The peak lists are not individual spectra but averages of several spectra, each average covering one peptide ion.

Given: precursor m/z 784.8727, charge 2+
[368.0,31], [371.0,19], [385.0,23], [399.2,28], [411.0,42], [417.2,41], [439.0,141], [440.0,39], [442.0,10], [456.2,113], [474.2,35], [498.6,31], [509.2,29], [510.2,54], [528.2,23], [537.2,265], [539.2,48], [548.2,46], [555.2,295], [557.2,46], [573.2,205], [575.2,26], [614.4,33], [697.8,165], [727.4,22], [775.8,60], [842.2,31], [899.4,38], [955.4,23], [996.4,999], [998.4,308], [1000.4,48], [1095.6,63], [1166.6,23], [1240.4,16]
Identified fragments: 385.0: b4-H2O; 456.2: b5-H2O; 474.2: b5; 539.2: y5-H2O; 548.2: y11(2+); 555.2: b6-H2O; 557.2: y5; 573.2: b6; 614.4: y6; 697.8: y14(2+); 727.4: b8; 775.8: prec-H2O(2+); 899.4: y9; 955.4: b10; 996.4: y10; 1095.6: y11; 1166.6: y12; 1240.4: b13
Ranking:
1. SSPMAVPGPMGPMGPR [firm]
Mods: none
Monoisotopic mass: 1567.7309 Da
Explained intensity: 66%
Bond coverage: 9 of 15
Order not fixed by the main ion series: P3-M4, P9-M10, P12-M13, G14-R16

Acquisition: Material from Danio rerio was analysed. The data were collected using CID fragmentation. Low-resolution MS/MS; allow 0.5 m/z on fragment masses.